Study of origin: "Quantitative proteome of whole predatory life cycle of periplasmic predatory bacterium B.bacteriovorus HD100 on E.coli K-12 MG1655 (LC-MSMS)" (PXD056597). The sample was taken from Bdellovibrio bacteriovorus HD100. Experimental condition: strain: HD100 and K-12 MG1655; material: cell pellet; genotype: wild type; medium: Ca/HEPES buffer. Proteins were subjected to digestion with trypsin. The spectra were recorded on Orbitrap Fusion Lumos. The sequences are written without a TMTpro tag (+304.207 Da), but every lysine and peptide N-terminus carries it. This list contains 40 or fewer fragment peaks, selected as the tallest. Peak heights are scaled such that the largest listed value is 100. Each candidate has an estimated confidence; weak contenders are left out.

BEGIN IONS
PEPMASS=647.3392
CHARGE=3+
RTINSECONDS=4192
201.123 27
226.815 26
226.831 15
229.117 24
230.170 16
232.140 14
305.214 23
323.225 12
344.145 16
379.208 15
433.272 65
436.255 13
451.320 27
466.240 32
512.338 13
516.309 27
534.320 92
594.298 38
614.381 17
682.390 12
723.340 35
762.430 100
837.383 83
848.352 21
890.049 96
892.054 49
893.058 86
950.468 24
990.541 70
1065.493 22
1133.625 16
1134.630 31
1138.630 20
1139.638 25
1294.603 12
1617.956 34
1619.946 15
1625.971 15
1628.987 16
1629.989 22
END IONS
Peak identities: 232.140 [y2 +GR] | 379.208 [y3 +F] | 466.240 [y4 +S] | 594.298 [y5 +Q] | 723.340 [y6 +E] | 837.383 [y7 +N] | 950.468 [y8 +I] | 1065.493 [y9 +D] | 433.272 [b1 +Q] | 534.320 [b2 +T] | 762.430 [b4 +ID] | 990.541 [b6 +LD] | 516.309 [b2-H2O] | 201.123 [internal ID-CO] | 229.117 [internal ID] | 344.145 [internal DLD] | 305.214 [tag ion]
Suggested sequence: QTIDLDINEQSFGR (uncertain, 50%); or QTLDLDINEQSFGR (uncertain, 50%)
Measured neutral mass: 1938.996 Da